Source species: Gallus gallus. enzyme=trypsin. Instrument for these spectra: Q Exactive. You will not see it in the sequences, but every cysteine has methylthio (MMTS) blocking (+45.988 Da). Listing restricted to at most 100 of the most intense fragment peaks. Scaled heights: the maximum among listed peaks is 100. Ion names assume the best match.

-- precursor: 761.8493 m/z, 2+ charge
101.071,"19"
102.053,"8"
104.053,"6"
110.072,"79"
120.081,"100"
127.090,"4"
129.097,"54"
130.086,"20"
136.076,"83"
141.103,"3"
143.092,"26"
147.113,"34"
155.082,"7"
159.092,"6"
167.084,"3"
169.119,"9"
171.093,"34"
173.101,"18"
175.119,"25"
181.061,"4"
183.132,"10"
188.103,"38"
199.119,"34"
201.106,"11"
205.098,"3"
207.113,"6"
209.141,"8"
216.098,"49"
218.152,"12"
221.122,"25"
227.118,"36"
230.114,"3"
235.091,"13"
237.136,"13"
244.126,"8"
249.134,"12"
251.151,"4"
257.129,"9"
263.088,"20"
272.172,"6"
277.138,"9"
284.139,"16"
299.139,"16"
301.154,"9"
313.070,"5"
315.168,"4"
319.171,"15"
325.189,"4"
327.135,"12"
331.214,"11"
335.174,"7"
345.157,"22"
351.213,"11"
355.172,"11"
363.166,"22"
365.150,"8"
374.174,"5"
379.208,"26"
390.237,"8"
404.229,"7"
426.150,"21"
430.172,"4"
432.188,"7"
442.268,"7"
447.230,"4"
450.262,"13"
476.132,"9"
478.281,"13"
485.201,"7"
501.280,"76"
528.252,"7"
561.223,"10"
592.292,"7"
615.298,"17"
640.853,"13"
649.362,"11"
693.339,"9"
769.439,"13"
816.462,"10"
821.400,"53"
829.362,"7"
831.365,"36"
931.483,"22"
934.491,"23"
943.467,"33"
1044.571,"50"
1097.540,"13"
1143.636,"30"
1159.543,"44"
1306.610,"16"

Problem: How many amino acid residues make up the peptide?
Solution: 14 residues in total.

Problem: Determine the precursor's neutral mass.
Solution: 1521.684 Da, the result of (m/z minus 1.00728) times 2.

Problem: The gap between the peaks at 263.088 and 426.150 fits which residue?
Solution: The difference is 163.062, which corresponds to tyrosine (Y), residue mass 163.063.

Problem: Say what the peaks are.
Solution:
147.113,y1 +K
390.237,y4 +AAT
592.292,y6 +SD
693.339,y7 +T
821.400,y9 +GA
934.491,y10 +I
1097.540,y11 +Y
263.088,b2 +LC
426.150,b3 +Y
130.086,y1-NH3
374.174,y8-NH3^2+
235.091,a2
136.076,imm Y

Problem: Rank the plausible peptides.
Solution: LCYYIGATSDAATK - firm
Another precursor seems to contribute: AAVHVLDVAELSAAR (2+, m/z 761.42): y1 175.119, b4 379.208, b5 478.281, y8 816.462, y9 931.483, y10 1044.571, y11 1143.636